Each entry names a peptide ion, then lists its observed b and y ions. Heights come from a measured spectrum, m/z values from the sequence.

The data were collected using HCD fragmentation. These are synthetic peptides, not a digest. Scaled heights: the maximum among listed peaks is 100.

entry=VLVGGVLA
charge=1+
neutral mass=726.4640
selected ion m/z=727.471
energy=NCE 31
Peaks
mz=203.14 int=19 = y2
mz=213.16 int=42 = b2
mz=312.23 int=7 = b3
mz=369.25 int=4 = b4
mz=416.25 int=4 = y5
mz=426.27 int=100 = b5
mz=515.32 int=7 = y6
mz=525.34 int=42 = b6
mz=638.42 int=8 = b7

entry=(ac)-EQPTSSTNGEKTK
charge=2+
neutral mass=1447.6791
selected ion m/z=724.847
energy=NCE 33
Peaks
mz=147.11 int=7 = y1
mz=248.16 int=10 = y2
mz=300.12 int=30 = b2
mz=376.26 int=12 = y3
mz=397.17 int=3 = b3
mz=476.24 int=4 = y9²⁺
mz=505.30 int=3 = y4
mz=526.76 int=7 = y10²⁺
mz=562.32 int=9 = y5
mz=575.29 int=89 = y11²⁺
mz=639.32 int=3 = y12²⁺
mz=676.36 int=12 = y6
mz=777.41 int=13 = y7
mz=864.44 int=20 = y8
mz=951.47 int=36 = y9
mz=1052.52 int=26 = y10
mz=1149.57 int=100 = y11

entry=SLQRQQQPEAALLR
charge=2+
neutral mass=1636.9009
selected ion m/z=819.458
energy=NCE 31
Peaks
mz=175.12 int=96 = y1
mz=201.12 int=3 = b2
mz=288.20 int=9 = y2
mz=329.18 int=5 = b3
mz=401.29 int=12 = y3
mz=435.23 int=3 = b7²⁺
mz=472.32 int=11 = y4
mz=485.28 int=25 = b4
mz=543.36 int=72 = y5
mz=548.28 int=9 = b9²⁺
mz=583.80 int=29 = b10²⁺
mz=613.34 int=8 = b5
mz=619.32 int=44 = b11²⁺
mz=655.37 int=4 = y11²⁺
mz=675.86 int=14 = b12²⁺
mz=719.40 int=15 = y12²⁺
mz=741.40 int=20 = b6
mz=769.46 int=100 = y7
mz=869.46 int=54 = b7
mz=897.52 int=32 = y8
mz=1025.57 int=25 = y9
mz=1095.55 int=53 = b9
mz=1153.63 int=38 = y10
mz=1166.59 int=11 = b10
mz=1237.63 int=28 = b11
mz=1350.71 int=19 = b12
mz=1463.80 int=47 = b13

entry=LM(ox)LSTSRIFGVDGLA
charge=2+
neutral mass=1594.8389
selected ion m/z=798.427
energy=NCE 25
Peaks
mz=203.14 int=22 = y2
mz=260.16 int=3 = y3
mz=261.13 int=64 = b2
mz=374.21 int=24 = b3
mz=375.19 int=76 = y4
mz=461.24 int=8 = b4
mz=474.26 int=11 = y5
mz=531.28 int=29 = y6
mz=533.29 int=3 = b9²⁺
mz=561.80 int=10 = b10²⁺
mz=611.34 int=21 = b11²⁺
mz=611.82 int=11 = y12²⁺
mz=668.37 int=4 = y13²⁺
mz=668.85 int=14 = b12²⁺
mz=678.35 int=19 = y7
mz=697.36 int=100 = b13²⁺
mz=741.88 int=2 = y14²⁺
mz=753.90 int=37 = b14²⁺
mz=791.43 int=4 = y8
mz=805.42 int=11 = b7
mz=918.51 int=27 = b8
mz=947.53 int=5 = y9
mz=1034.56 int=9 = y10
mz=1065.58 int=45 = b9
mz=1122.60 int=12 = b10
mz=1135.61 int=13 = y11
mz=1221.67 int=78 = b11
mz=1222.64 int=53 = y12
mz=1335.73 int=38 = y13
mz=1393.71 int=18 = b13

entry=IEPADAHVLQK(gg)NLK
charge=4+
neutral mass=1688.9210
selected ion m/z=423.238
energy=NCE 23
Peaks
mz=147.11 int=2 = y1
mz=243.13 int=20 = b2
mz=374.24 int=1 = y3
mz=388.90 int=1 = y9³⁺
mz=478.80 int=2 = y7²⁺
mz=483.27 int=100 = y12³⁺
mz=582.85 int=2 = y9²⁺
mz=616.38 int=2 = y4
mz=640.36 int=6 = y10²⁺
mz=675.88 int=9 = y11²⁺
mz=744.44 int=3 = y5
mz=857.52 int=3 = y6

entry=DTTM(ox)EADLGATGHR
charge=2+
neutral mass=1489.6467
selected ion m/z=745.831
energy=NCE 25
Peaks
mz=175.12 int=17 = y1
mz=217.08 int=3 = b2
mz=312.18 int=8 = y2
mz=318.13 int=3 = b3
mz=369.20 int=19 = y3
mz=465.16 int=11 = b4
mz=470.25 int=30 = y4
mz=513.75 int=2 = y10²⁺
mz=541.28 int=19 = y5
mz=587.27 int=43 = y11²⁺
mz=594.21 int=19 = b5
mz=598.31 int=91 = y6
mz=637.79 int=100 = y12²⁺
mz=665.24 int=15 = b6
mz=688.32 int=36 = y13²⁺
mz=711.39 int=63 = y7
mz=780.27 int=25 = b7
mz=826.42 int=75 = y8
mz=893.36 int=15 = b8
mz=897.45 int=76 = y9
mz=950.38 int=4 = b9
mz=1021.41 int=7 = b10
mz=1026.50 int=55 = y10
mz=1122.46 int=2 = b11
mz=1173.53 int=18 = y11
mz=1274.58 int=2 = y12
mz=1316.54 int=10 = b13

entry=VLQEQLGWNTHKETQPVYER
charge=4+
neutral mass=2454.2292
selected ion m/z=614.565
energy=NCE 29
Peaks
mz=175.12 int=10 = y1
mz=213.16 int=39 = b2
mz=304.16 int=3 = y2
mz=332.18 int=33 = y5²⁺
mz=341.22 int=12 = b3
mz=467.22 int=40 = y3
mz=470.26 int=4 = b4
mz=501.25 int=1 = y12³⁺
mz=563.28 int=4 = y13³⁺
mz=566.29 int=10 = y4
mz=575.30 int=7 = y9²⁺
mz=582.28 int=16 = y14³⁺
mz=598.32 int=7 = b5
mz=619.98 int=13 = y15³⁺
mz=643.83 int=12 = y10²⁺
mz=662.67 int=3 = y16³⁺
mz=663.35 int=100 = y5
mz=694.35 int=21 = y11²⁺
mz=705.68 int=13 = y17³⁺
mz=748.37 int=21 = y18³⁺
mz=751.37 int=30 = y12²⁺
mz=786.06 int=12 = y19³⁺
mz=791.40 int=10 = y6
mz=844.41 int=15 = y13²⁺
mz=872.92 int=69 = y14²⁺
mz=892.45 int=10 = y7
mz=929.47 int=33 = y15²⁺
mz=993.50 int=12 = y16²⁺
mz=995.01 int=3 = b17²⁺
mz=1021.49 int=10 = y8
mz=1058.02 int=12 = y17²⁺
mz=1149.59 int=6 = y9

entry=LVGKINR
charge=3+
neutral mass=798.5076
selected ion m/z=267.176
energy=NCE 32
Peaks
mz=175.12 int=41 = y1
mz=289.16 int=30 = y2
mz=294.18 int=7 = y5²⁺
mz=402.25 int=100 = y3
mz=530.34 int=10 = y4
mz=587.36 int=49 = y5

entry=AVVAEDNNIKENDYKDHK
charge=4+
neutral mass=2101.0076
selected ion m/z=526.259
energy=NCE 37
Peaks
mz=147.11 int=21 = y1
mz=171.11 int=100 = b2
mz=270.18 int=6 = b3
mz=284.17 int=63 = y2
mz=341.22 int=3 = b4
mz=345.68 int=5 = y5²⁺
mz=399.20 int=19 = y3
mz=524.74 int=5 = y8²⁺
mz=527.29 int=13 = y4
mz=690.36 int=24 = y5
mz=702.35 int=12 = y11²⁺
mz=759.37 int=9 = y12²⁺
mz=788.37 int=7 = b14²⁺
mz=805.38 int=11 = y6
mz=816.88 int=14 = y13²⁺
mz=881.41 int=12 = y14²⁺
mz=916.92 int=13 = y15²⁺
mz=919.43 int=22 = y7
mz=1048.47 int=33 = y8
mz=1176.56 int=3 = y9

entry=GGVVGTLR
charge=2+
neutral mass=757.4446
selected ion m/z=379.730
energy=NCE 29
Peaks
mz=115.05 int=3 = b2
mz=175.12 int=16 = y1
mz=214.12 int=29 = b3
mz=288.20 int=2 = y2
mz=313.19 int=1 = b4
mz=389.25 int=6 = y3
mz=446.27 int=100 = y4
mz=545.34 int=94 = y5
mz=644.41 int=3 = y6